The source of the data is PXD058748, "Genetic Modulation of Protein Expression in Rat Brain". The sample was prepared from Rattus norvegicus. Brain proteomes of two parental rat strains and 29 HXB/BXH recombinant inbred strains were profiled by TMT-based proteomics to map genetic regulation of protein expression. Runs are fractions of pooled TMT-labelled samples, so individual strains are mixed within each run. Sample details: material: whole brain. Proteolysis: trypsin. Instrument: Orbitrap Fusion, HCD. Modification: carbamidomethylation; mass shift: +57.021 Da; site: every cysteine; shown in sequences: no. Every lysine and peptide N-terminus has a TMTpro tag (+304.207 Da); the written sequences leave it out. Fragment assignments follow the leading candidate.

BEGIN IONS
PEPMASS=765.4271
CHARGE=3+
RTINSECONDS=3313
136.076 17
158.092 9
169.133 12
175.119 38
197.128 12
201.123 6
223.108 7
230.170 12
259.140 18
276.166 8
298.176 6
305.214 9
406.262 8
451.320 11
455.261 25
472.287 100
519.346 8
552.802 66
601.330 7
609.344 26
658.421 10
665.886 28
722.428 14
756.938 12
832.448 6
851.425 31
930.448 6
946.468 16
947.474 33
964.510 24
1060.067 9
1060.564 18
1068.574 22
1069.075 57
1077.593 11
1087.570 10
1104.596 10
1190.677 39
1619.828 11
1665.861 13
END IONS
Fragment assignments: {"y1 +R": 175.119, "y2 +T": 276.166, "y4 +PV": 472.287, "y5 +E": 601.330, "y7 +SY": 851.425, "y8 +L": 964.510, "y9 +I": 1077.593, "y10 +L": 1190.677, "y14": 1619.828, "b1 +T": 406.262, "b2 +L": 519.346, "b7": 1104.596, "b7++": 552.802, "b8++ +L": 609.344, "b9++ +I": 665.886, "b10++ +L": 722.428, "y1-NH3": 158.092, "y2-NH3": 259.140, "y4-NH3": 455.261, "y8-NH3": 947.474, "b3-NH3": 658.421, "b7-NH3": 1087.570, "b11-H2O++": 756.938, "int PV-CO": 169.133, "int PV": 197.128, "int LS": 201.123, "int PVT": 298.176, "immonium Y": 136.076, "intact tag": 305.214}
Proposed sequence: TLRGQEDLILSYEPVTR
Confidence: 99%
Mods: only the fixed ones; Chemical formula: C95[13C]7H169N25[15N]2O32; Calculated mass: 2293.2603 Da; Precursor mass error: -0.3 ppm; Matched intensity: 77%; Bonds covered: 11 of 16; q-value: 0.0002; Species: Rattus norvegicus; Residues whose order the peaks leave open: G4-D7, S11-Y12, P14-V15